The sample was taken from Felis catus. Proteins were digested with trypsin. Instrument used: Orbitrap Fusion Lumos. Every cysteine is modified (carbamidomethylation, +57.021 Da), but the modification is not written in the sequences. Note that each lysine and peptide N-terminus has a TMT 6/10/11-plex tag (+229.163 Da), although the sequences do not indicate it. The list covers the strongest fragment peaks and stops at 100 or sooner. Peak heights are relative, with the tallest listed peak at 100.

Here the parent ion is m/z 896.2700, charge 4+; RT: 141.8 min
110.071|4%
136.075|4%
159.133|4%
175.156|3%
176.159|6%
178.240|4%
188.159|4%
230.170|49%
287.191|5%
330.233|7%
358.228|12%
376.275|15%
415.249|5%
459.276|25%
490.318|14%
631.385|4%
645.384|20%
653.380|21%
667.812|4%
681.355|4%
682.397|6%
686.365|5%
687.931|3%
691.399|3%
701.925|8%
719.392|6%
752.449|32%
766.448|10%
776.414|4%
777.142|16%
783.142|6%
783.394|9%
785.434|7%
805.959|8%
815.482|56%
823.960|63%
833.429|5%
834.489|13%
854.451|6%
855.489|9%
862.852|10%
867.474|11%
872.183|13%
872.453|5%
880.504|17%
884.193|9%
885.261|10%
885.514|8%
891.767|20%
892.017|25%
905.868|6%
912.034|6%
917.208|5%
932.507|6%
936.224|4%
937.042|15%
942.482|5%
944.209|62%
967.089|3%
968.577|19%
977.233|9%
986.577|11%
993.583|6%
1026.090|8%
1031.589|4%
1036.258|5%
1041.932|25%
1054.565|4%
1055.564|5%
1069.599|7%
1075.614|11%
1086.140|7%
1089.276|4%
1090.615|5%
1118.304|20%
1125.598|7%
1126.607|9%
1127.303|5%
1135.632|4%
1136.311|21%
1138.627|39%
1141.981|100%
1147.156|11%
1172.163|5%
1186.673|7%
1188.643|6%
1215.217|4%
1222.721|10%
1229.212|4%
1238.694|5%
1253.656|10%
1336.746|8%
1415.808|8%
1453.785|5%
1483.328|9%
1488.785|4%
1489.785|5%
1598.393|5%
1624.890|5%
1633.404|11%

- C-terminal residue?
  That is lysine (K).

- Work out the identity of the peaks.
  376.275 y1
490.318 y2
653.380 y3
752.449 y4
867.474 y5
1138.627 y8
1253.656 y9
805.959 y10(2+)
855.489 y11(2+)
912.034 y12(2+)
968.577 y13(2+)
1026.090 y14(2+)
1090.615 y15(2+)
1147.156 y16(2+)
884.193 y17(3+)
917.208 y18(3+)
936.224 y19(3+)
1041.932 y22(3+)
1075.614 y23(3+)
287.191 b1
358.228 b2
459.276 b3
719.392 b5
776.414 b6
833.429 b7
932.507 b8
645.384 b9(2+)
701.925 b10(2+)
766.448 b11(2+)
823.960 b12(2+)
880.504 b13(2+)
937.042 b14(2+)
986.577 b15(2+)
777.142 b16(3+)
1222.721 b17(2+)
815.482 b17(3+)
834.489 b18(3+)
872.183 b19(3+)
905.868 b20(3+)
1415.808 b21(2+)
944.209 b21(3+)
977.233 b22(3+)
1031.589 b23(3+)
1069.599 b24(3+)
330.233 a2
691.399 a5
891.767 p-H2O(4+)
892.017 p-NH3(4+)
136.075 immonium Y
230.170 cleaved tag

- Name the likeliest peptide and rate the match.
  GATPYGGVKLEDLIVKDGLTDVYNK
Confidence: 0.99
Next best: none close
Apparently also in the isolation window: DGVANVSMEDSLIALSGDHSIIGR, charge 3, m/z 895.80; its peaks: y6 682.397, b5 686.365, b6 785.434, y8 854.451, y10 1054.565, y11 1125.598